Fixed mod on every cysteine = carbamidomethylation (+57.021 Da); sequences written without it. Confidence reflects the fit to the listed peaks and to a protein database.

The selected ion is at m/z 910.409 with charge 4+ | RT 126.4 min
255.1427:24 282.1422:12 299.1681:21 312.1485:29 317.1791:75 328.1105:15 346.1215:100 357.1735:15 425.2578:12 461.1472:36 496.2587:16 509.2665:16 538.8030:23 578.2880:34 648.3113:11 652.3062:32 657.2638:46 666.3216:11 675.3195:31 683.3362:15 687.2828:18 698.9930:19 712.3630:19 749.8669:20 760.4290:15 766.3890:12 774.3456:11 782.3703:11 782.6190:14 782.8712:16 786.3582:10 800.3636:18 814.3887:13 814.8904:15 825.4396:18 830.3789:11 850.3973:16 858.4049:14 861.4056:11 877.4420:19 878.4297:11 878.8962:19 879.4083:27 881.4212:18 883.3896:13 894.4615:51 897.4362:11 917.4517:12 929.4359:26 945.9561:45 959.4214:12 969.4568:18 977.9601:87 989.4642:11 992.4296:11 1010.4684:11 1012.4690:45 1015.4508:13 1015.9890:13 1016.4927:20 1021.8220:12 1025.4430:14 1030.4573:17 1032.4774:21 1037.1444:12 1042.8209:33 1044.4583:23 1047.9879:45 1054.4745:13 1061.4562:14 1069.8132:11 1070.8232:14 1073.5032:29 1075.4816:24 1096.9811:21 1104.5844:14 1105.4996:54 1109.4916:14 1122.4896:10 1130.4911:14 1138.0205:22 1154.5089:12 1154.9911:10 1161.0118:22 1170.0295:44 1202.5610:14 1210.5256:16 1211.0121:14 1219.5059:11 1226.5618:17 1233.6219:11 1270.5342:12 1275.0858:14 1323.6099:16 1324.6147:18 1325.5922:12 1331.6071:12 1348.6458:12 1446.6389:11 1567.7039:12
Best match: SKTPPSNLS(ph)PIEDAS(ph)PTEELRQAAEM(ox)EELHR
Assignment confidence: firm, 98%
Molecular formula: C145H238N42O61P2S
Calculated mass: 3637.6009 Da
Bonds covered: 18 of 30
Fragment matches:
- 425.2578: y3
- 683.3362: y5
- 830.3789: y6
- 959.4214: y7
- 1030.4573: y8
- 749.8669: y12 2+
- 814.3887: y13 2+
- 878.8962: y14 2+
- 929.4359: y15 2+
- 977.9601: y16 2+
- 652.3062: y16 3+
- 1061.4562: y17 2+
- 1096.9811: y18 2+
- 1154.5089: y19 2+
- 317.1791: b3
- 712.3630: b7
- 825.4396: b8
- 992.4296: b9
- 1202.5610: b11
- 1331.6071: b12
- 666.3216: b12 2+
- 1446.6389: b13
- 1012.4690: y8-H2O
- 897.4362: y15-CH4SO 2+
- 945.9561: y16-CH4SO 2+
- 969.4568: y16-NH3 2+
- 1047.9879: y18-H3PO4 2+
- 1105.4996: y19-H3PO4 2+
- 1122.4896: y19-CH4SO 2+
- 1170.0295: y20-H3PO4 2+
- 1210.5256: y20-NH3 2+
- 1226.5618: y21-H3PO4 2+
- 1275.0858: y22-H3PO4 2+
- 299.1681: b3-H2O
- 894.4615: b9-H3PO4
- 496.2587: b10-H3PO4 2+
- 1104.5844: b11-H3PO4
- 1233.6219: b12-H3PO4
- 1348.6458: b13-H3PO4
- 282.1422: internal PPS
- 509.2665: internal PPSNL
- 814.8904: y13 2+ 13C

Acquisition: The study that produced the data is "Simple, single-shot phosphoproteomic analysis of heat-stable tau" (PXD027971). The study covers Macaca mulatta and Rattus norvegicus. Recorded for this sample: material: dorsolateral prefrontal cortex; time: 7 years of age; age group: young; extract: heat-stable fraction, TiO2 phosphopeptide enrichment. Protease: trypsin. Mass spectrometer used: Q Exactive.